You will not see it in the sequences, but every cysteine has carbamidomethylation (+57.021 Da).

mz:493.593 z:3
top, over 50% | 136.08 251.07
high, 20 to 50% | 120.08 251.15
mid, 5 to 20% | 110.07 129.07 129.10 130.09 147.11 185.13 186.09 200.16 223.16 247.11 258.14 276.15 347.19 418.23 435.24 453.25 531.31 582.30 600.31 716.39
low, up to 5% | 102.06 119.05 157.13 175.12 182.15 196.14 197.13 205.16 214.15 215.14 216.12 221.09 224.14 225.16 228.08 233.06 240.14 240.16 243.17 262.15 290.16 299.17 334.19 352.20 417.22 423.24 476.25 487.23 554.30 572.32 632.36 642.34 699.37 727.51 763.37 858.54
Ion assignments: 136.08 immonium Y; 120.08 immonium F; 251.15 b2; 129.10 y1-H2O; 600.31 b5; 716.39 y7; 110.07 immonium H; 418.23 y4; 223.16 a2; 347.19 y3; 531.31 y5; 186.09 internal-GQ; 435.24 b4-H2O; 582.30 b5-H2O; 147.11 y1; 276.15 y2; 258.14 y2-H2O; 453.25 b4; 185.13 internal-LA; 130.09 y1-NH3; 572.32 a5; 642.34 y6-NH3; 352.20 b3; 299.17 internal-GQL; 221.09 internal-YG; 763.37 b6; 334.19 b3-H2O; 197.13 internal-IT-H2O; 157.13 internal-LA-CO; 102.06 immonium E; 699.37 y7-NH3; 215.14 internal-IT
Best hit: HITTFYGQLAAEK (prob. 0.99)
Modifications: none
Molecular formula: C68H103N17O20
Cleavages seen: 10 of 12
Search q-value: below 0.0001
Source protein: Soluble lytic murein transglycosylase SdpA (sdpA, A0A0H3C7P1)
Location: 406-418
Taxon: Caulobacter vibrioides
Stretches of unproven order: H1-I2, G7-Q8

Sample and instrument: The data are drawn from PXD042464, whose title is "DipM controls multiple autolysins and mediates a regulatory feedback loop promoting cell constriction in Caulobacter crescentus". Biological source: Caulobacter vibrioides. Sample conditions: strain: NA1000 derivative; material: cells; extract: anti-FLAG co-immunoprecipitation after formaldehyde crosslinking. Protease for the digest: trypsin. Fragmentation was carried out by HCD, with Q Exactive Plus as the instrument.